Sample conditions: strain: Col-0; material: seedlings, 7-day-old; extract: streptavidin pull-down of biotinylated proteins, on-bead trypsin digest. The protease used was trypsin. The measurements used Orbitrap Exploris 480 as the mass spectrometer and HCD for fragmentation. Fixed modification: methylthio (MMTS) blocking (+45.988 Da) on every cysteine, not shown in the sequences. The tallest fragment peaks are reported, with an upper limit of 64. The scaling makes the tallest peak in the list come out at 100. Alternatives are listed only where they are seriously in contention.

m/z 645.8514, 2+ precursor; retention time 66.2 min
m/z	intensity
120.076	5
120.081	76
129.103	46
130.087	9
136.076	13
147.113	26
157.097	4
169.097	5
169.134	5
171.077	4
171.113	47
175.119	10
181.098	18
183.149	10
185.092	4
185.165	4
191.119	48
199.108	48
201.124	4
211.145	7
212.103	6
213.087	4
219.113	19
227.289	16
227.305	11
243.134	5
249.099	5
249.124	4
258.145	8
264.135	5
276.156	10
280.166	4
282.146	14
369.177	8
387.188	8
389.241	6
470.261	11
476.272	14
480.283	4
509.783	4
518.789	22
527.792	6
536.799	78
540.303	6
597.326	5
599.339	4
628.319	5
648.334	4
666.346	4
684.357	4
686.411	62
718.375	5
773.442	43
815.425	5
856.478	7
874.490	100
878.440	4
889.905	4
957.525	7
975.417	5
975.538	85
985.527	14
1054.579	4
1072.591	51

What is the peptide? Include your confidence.
#1 FAPTTSPLSIEK, 0.99

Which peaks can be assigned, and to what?
imm(F) 120.081, y1-H2O 129.103, y1-NH3 130.087, y1 147.113, internal-SP-CO 157.097, internal-AP 169.097, internal-PT-CO 171.113, internal-PT-H2O 181.098, internal-PL-CO 183.149, internal-SP 185.092, a2 191.119, internal-PT 199.108, internal-LS 201.124, internal-PL 211.145, b2 219.113, internal-IE 243.134, y2-H2O 258.145, y2 276.156, internal-PTTS 387.188, y3 389.241, y4 476.272, y10-H2O++ 527.792, y10++ 536.799, internal-PLSIE 540.303, internal-PTTSPL 597.326, y6 686.411, y7 773.442, b8 815.425, y8-H2O 856.478, y8 874.490, y9-H2O 957.525, y9 975.538, y10-H2O 1054.579, y10 1072.591